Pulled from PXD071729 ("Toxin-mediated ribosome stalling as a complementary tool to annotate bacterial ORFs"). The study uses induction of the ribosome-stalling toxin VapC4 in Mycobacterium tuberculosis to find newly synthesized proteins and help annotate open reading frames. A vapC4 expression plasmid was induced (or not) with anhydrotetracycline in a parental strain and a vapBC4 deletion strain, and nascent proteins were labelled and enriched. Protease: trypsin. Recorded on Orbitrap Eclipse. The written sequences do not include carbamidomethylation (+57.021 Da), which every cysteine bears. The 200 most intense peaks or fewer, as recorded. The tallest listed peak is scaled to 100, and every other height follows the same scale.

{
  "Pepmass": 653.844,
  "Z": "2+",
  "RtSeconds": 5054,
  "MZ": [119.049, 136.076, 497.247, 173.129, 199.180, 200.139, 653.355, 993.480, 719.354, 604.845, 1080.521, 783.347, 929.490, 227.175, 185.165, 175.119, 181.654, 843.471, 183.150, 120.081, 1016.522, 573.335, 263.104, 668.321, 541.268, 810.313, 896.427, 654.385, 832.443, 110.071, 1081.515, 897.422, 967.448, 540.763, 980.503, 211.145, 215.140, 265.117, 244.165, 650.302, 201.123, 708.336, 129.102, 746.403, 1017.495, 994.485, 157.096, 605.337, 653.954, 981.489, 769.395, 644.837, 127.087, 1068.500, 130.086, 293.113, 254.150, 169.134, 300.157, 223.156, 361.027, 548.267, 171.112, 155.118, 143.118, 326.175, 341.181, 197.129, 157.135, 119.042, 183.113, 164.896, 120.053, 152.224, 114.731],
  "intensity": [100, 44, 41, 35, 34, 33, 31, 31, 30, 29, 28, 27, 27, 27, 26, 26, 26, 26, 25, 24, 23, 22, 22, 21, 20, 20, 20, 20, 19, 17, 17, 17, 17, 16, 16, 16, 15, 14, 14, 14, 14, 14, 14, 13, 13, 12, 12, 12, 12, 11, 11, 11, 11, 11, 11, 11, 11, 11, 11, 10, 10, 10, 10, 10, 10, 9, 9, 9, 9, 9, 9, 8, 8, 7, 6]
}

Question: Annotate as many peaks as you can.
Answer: 175.119 (y1), 668.321 (y5), 783.347 (y6), 896.427 (y7), 993.480 (y8), 497.247 (y8(2+)), 1080.521 (y9), 540.763 (y9(2+)), 227.175 (b2), 929.490 (y8-CH4SO), 1016.522 (y9-CH4SO), 199.180 (a2), 644.837 (p-H2O(2+)), 120.081 (Imm-F), 541.268 (y9(2+) iso1), 994.485 (y8 iso1), 1081.515 (y9 iso1)

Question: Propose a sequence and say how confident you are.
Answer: LLSPLDQM[Oxidation]FAR
ID confidence: 99%

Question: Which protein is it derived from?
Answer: Putative diacyglycerol O-acyltransferase Rv2285 (Rv2285, P9WKB5), residues 3 to 13.

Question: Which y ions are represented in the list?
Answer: y1, y5, y6, y7, y8 and y9.

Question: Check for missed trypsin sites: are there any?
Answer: No missed sites.